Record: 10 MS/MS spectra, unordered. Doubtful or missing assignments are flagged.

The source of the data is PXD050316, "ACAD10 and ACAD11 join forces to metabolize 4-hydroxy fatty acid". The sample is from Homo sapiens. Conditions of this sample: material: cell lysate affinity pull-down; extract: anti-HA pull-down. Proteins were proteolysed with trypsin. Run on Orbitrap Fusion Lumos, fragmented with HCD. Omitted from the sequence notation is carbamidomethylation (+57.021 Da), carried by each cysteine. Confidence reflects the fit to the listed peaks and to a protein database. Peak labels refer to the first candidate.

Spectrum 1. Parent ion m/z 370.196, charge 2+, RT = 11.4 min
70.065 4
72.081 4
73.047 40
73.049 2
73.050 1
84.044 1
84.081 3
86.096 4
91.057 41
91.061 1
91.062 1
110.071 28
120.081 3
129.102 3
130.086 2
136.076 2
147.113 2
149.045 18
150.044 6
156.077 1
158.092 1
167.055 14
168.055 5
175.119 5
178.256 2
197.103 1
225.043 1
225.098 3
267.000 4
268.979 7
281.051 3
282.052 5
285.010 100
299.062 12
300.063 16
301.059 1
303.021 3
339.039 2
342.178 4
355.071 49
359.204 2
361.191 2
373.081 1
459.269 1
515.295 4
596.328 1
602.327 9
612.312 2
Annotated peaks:
mz,ion
175.119,y1
359.204,y3
515.295,y5
602.327,y6
225.098,b2
158.092,y1-NH3
342.178,y3-NH3
197.103,a2
361.191,p-H2O++
70.065,Imm-P
72.081,Imm-V
110.071,Imm-H
Peptide matches:
1. HSGVPSR [50%]
Neutral mass: 738.377 Da

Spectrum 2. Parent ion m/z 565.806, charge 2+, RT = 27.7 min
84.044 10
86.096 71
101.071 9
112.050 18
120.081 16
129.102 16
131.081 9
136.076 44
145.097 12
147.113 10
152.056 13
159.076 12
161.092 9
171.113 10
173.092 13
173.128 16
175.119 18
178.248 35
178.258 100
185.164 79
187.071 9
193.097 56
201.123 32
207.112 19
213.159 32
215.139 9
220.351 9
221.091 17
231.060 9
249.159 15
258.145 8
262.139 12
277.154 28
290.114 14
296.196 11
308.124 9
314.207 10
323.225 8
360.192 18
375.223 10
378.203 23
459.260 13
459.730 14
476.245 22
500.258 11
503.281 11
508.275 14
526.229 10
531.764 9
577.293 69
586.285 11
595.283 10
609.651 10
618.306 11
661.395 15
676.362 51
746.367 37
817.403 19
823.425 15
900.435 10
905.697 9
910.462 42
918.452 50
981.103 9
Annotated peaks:
mz,ion
147.113,y1
375.223,y3
503.281,y4
618.306,y5
746.367,y6
817.403,y7
201.123,b2
314.207,b3
129.102,y1-H2O
296.196,b3-H2O
173.128,a2
84.044,Imm-Q-NH3
86.096,Imm-L/I
101.071,Imm-Q
Peptide matches:
1. SILAQDQDLK [95%]
Modified residues: none
Explained intensity: 20%
Cleavages seen: 7 of 9
Neutral mass: 1129.597 Da
Stretches of unproven order: S1-I2, D8-L9

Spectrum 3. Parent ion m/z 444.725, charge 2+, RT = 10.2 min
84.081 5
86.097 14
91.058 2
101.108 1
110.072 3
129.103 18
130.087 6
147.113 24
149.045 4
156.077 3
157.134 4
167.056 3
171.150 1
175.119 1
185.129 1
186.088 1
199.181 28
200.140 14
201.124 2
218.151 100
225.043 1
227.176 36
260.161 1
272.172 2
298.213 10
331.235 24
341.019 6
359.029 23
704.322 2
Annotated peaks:
mz,ion
147.113,y1
218.151,y2
704.322,y6
185.129,b2
129.103,y1-H2O
130.087,y1-NH3
200.140,y2-H2O
201.124,y2-NH3
157.134,a2
186.088,int NA
84.081,Imm-K-NH3
86.097,Imm-L/I
101.108,Imm-K
Peptide matches:
1. ALEDQNAK [30%]
Neutral mass: 887.435 Da

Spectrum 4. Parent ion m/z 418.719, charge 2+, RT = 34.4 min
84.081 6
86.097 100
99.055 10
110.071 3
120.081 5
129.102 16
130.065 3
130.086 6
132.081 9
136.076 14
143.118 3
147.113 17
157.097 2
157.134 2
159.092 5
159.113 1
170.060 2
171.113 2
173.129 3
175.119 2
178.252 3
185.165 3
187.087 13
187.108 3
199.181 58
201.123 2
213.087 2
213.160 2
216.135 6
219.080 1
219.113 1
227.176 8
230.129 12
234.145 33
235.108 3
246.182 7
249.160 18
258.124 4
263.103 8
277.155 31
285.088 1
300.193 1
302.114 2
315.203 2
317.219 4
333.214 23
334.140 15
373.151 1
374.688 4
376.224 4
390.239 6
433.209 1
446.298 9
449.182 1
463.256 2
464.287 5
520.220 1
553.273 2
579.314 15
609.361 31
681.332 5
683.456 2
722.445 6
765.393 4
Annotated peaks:
mz,ion
147.113,y1
246.182,y2
317.219,y3
464.287,y4
579.314,y5
765.393,y6
258.124,b2
373.151,b3
520.220,b4
129.102,y1-H2O
130.086,y1-NH3
300.193,y3-NH3
374.688,y6-NH3++
230.129,a2
84.081,Imm-K-NH3
120.081,Imm-F
159.092,Imm-W
Peptide matches:
1. AWDFAVK [95%]
Modified residues: none
Explained intensity: 20%
Cleavages seen: 6 of 6
Neutral mass: 835.423 Da
Stretches of unproven order: none

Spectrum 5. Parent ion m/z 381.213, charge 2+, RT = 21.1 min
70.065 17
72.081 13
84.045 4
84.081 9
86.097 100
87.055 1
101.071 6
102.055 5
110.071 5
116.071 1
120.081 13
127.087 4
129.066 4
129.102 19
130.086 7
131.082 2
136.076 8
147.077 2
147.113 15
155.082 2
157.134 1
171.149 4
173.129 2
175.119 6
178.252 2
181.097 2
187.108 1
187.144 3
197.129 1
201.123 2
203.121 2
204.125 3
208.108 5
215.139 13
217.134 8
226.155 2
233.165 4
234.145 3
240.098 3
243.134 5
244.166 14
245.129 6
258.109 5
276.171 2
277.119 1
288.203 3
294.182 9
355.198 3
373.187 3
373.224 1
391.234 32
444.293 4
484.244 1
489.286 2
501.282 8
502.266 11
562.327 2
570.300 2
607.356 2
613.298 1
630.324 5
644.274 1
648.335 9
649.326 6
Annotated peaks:
mz,ion
147.113,y1
244.166,y2
391.234,y3
187.108,b2
129.102,y1-H2O
130.086,y1-NH3
226.155,y2-H2O
373.224,y3-H2O
70.065,Imm-P
72.081,Imm-V
84.081,Imm-K-NH3
120.081,Imm-F
Peptide matches:
1. SVSPFPK [85%]
Modified residues: none
Explained intensity: 32%
Cleavages seen: 4 of 6
Neutral mass: 760.411 Da
Stretches of unproven order: S1-V2, S3-P4

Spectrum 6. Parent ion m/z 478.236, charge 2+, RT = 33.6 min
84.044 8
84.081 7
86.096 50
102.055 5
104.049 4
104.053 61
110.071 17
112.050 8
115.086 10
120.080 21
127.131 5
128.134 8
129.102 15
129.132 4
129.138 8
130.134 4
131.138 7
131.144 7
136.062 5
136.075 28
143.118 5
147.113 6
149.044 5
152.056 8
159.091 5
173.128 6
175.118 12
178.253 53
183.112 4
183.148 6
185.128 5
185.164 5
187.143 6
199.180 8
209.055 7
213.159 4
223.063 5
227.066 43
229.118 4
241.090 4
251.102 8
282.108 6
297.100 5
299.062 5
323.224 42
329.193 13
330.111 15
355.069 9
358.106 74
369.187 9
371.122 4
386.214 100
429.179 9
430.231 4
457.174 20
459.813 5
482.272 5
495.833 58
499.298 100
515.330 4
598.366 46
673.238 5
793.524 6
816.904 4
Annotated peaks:
mz,ion
175.118,y1
329.193,y3
386.214,y4
499.298,y5
598.366,y6
227.066,b2
358.106,b3
457.174,b4
369.187,y4-NH3
482.272,y5-NH3
209.055,b2-H2O
102.055,a1
330.111,a3
429.179,a4
185.164,int VL-CO
213.159,int VL
84.044,Imm-E-H2O
86.096,Imm-L/I
104.053,Imm-M
Peptide matches:
1. EN(-nh3)MVLGPGR [75%]
Neutral mass: 954.457 Da

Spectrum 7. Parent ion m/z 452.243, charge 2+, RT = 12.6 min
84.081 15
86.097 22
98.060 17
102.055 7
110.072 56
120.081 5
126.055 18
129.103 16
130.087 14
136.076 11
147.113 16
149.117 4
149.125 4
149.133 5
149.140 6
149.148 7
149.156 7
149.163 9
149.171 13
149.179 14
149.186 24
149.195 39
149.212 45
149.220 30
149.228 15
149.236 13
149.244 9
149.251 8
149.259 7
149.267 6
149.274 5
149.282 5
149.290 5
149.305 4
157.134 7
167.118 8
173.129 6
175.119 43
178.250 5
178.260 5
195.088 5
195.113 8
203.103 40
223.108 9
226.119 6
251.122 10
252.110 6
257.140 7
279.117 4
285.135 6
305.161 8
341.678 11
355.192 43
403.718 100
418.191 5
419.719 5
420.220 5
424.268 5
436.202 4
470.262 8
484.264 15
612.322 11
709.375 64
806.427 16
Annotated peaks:
mz,ion
175.119,y1
484.264,y4
612.322,y5
709.375,y6
355.192,y6++
806.427,y7
403.718,y7++
195.113,b2
167.118,a2
110.072,Imm-H
Peptide matches:
1. PPPQTAHR [98%]
Modified residues: none
Explained intensity: 38%
Cleavages seen: 5 of 7
Neutral mass: 902.471 Da
Stretches of unproven order: T5-H7

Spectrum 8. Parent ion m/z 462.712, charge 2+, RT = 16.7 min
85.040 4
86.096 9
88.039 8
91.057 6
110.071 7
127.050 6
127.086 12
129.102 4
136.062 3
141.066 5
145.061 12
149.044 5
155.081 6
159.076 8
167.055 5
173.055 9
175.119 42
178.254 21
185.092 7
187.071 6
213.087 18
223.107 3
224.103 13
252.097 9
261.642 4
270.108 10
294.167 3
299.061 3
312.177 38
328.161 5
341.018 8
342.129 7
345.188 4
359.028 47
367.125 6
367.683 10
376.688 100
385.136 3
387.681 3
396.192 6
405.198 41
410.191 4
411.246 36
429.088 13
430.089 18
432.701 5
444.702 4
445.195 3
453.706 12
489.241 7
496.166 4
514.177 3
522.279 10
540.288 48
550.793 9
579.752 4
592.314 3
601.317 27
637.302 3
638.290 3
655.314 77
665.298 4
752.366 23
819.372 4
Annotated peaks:
mz,ion
175.119,y1
312.177,y2
411.246,y3
540.288,y4
655.314,y5
328.161,y5++
752.366,y6
376.688,y6++
405.198,y7++
173.055,b2
270.108,b3
385.136,b4
514.177,b5
294.167,y2-H2O
522.279,y4-H2O
261.642,y4-H2O++
637.302,y5-H2O
638.290,y5-NH3
367.683,y6-H2O++
396.192,y7-H2O++
252.097,b3-H2O
367.125,b4-H2O
496.166,b5-H2O
88.039,a1
145.061,a2
453.706,p-H2O++
127.086,int GP-CO
155.081,int GP
185.092,int PD-CO
213.087,int PD
342.129,int PDE
110.071,Imm-H
Peptide matches:
1. DGPDEVHR [99%]
Modified residues: none
Explained intensity: 68%
Cleavages seen: 7 of 7
Neutral mass: 923.409 Da
Stretches of unproven order: none

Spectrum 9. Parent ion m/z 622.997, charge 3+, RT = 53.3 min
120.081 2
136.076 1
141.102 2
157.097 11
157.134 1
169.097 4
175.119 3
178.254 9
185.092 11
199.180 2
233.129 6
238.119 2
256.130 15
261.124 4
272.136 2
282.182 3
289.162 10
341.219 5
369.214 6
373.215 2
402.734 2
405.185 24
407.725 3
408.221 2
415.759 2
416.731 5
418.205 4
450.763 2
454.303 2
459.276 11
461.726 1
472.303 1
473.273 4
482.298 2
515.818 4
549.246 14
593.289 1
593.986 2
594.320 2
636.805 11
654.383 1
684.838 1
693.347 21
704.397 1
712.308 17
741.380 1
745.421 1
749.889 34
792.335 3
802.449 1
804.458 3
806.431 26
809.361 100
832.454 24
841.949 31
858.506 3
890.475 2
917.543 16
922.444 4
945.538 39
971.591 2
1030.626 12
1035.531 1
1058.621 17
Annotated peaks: no ion series assigned
Peptide matches: no confident match
Neutral mass: 1865.969 Da

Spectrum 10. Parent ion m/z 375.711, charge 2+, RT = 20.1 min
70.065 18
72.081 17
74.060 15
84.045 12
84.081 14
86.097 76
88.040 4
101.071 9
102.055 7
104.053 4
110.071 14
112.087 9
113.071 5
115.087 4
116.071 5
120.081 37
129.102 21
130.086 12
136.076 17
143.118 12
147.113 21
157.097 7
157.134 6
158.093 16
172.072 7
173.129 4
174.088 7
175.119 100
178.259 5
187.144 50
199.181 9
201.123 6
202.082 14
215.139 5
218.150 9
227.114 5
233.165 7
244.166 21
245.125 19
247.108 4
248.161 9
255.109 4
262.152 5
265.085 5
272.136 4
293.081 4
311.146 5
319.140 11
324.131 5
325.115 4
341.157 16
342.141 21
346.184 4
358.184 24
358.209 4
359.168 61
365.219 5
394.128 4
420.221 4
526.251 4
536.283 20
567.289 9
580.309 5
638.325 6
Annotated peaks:
mz,ion
147.113,y1
218.150,y2
365.219,y3
536.283,y5
215.139,b2
129.102,y1-H2O
130.086,y1-NH3
201.123,y2-NH3
74.060,a1
187.144,a2
244.166,a3
319.140,int GNF
84.081,Imm-K-NH3
86.097,Imm-L/I
120.081,Imm-F
Peptide matches:
1. TLGNFAK [30%]
Neutral mass: 749.407 Da